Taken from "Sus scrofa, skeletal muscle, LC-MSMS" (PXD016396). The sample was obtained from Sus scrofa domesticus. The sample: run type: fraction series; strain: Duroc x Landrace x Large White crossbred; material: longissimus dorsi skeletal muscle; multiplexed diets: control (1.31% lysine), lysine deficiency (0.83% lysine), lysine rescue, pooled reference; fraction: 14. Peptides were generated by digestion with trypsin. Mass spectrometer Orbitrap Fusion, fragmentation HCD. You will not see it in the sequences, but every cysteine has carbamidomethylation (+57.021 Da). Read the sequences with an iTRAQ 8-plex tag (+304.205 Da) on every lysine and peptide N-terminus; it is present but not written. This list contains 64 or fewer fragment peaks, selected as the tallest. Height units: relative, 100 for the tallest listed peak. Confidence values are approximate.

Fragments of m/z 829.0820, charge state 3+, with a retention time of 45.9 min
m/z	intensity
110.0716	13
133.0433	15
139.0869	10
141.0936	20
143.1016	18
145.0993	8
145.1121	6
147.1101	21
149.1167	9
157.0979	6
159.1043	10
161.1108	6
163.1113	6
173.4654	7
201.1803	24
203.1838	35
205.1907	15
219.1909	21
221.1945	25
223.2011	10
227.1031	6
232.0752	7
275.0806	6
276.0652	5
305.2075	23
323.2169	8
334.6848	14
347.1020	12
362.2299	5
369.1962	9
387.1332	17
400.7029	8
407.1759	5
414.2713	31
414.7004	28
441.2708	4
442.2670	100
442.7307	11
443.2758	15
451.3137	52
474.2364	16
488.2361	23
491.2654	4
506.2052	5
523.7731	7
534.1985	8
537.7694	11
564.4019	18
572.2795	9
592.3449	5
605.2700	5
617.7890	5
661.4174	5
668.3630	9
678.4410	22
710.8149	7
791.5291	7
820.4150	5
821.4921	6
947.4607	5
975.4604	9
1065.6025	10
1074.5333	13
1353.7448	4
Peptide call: HPECFVCADCNLNLK (confidence 99%)
Modifications: only the fixed ones | Mass error: +2.8 ppm | Bonds covered: 11 of 14 | Neutral mass: 2484.224 Da | Residues whose order the peaks leave open: P2-E3, A8-D9, C10-N11
Annotation: H immonium 110.0716, C(cam) immonium 133.0433, internal PE 227.1031, internal CA 232.0752, internal CN 275.0806, internal DC 276.0652, b3 2+ 334.6848, internal CAD 347.1020, internal PEC 387.1332, internal CFV 407.1759, a1 414.2713, b4 2+ 414.7004, b1 442.2670, y1 451.3137, b5 2+ 488.2361, internal PECF 534.1985, b6 2+ 537.7694, y2 564.4019, b7 2+ 617.7890, y3-NH3 661.4174, b3 668.3630, y3 678.4410, b9 2+ 710.8149, y4 791.5291, y11-H2O 2+ 820.4150, a5 947.4607, b5 975.4604, y6 1065.6025, b6 1074.5333